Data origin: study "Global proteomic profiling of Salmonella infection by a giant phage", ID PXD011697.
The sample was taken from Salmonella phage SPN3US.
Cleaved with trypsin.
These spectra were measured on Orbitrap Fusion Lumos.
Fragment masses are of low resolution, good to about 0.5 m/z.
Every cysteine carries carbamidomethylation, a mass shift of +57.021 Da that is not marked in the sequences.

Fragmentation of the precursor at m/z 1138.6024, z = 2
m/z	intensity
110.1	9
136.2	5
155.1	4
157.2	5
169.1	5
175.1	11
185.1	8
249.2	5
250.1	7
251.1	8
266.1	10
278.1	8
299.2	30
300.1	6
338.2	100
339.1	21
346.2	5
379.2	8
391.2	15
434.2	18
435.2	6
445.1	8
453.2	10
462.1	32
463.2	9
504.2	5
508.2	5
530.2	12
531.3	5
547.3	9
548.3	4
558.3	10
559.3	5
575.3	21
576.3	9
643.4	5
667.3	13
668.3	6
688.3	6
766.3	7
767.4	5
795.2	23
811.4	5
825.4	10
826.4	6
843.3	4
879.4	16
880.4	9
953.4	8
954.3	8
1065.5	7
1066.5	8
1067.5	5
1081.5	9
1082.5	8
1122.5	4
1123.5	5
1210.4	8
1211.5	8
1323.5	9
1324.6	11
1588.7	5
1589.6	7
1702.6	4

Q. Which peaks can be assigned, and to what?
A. 110.1 immonium H; 136.2 immonium Y; 175.1 y1; 185.1 b2; 299.2 b3; 338.2 y2; 434.2 a4; 445.1 b4-NH3; 453.2 y3; 462.1 b4; 463.2 b4 isotope; 547.3 a5; 558.3 b5-NH3; 559.3 b5-NH3 isotope; 575.3 b5; 576.3 b5 isotope; 667.3 y5; 668.3 y5 isotope; 688.3 b6; 766.3 y6; 795.2 y13^2; 825.4 b7; 826.4 b7 isotope; 879.4 y7; 880.4 y7 isotope; 953.4 b8; 1066.5 b9; 1067.5 b9 isotope; 1081.5 y9; 1210.4 y10; 1323.5 y11; 1588.7 y13

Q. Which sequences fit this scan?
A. ALNYLIHQLESDIVTIDYR
Estimated confidence: 99%

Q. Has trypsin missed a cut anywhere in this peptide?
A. It has none.